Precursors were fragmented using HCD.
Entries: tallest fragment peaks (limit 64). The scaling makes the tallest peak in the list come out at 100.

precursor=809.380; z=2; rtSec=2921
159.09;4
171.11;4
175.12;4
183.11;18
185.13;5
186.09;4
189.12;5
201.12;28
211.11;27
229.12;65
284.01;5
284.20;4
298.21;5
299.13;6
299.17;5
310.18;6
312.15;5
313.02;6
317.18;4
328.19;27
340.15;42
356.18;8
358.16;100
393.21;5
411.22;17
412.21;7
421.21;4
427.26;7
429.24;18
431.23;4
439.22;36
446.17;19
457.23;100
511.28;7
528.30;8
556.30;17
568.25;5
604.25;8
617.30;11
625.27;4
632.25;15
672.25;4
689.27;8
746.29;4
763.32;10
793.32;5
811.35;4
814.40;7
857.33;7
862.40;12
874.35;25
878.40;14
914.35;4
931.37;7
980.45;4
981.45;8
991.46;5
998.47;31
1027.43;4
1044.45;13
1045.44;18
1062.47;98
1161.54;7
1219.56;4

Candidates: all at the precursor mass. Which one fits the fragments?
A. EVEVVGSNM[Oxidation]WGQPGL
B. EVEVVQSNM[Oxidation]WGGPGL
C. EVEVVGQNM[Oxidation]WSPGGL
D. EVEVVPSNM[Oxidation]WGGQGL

D, sequence EVEVVPSNM[Oxidation]WGGQGL.

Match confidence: high, 99%
Ions assigned: Imm-W at 159.09, y2-H2O at 171.11, int GQ at 186.09, y2 at 189.12, a2 at 201.12, b2-H2O at 211.11, b2 at 229.12, int PSN at 299.13, y3-H2O at 299.17, int VEV-H2O at 310.18, y3 at 317.18, int VEV at 328.19, b3-H2O at 340.15, b3 at 358.16, int VEVV at 427.26, a4 at 429.24, y5 at 431.23, b4-H2O at 439.22, int PSNM[Oxidation] at 446.17, b4 at 457.23, a5 at 528.30, b5 at 556.30, y6 at 617.30, int PSNM[Oxidation]W at 632.25, int PSNM[Oxidation]WG at 689.27, y10-CH4SO at 998.47, y10-H2O at 1044.45, y10-NH3 at 1045.44, y10 at 1062.47, y11 at 1161.54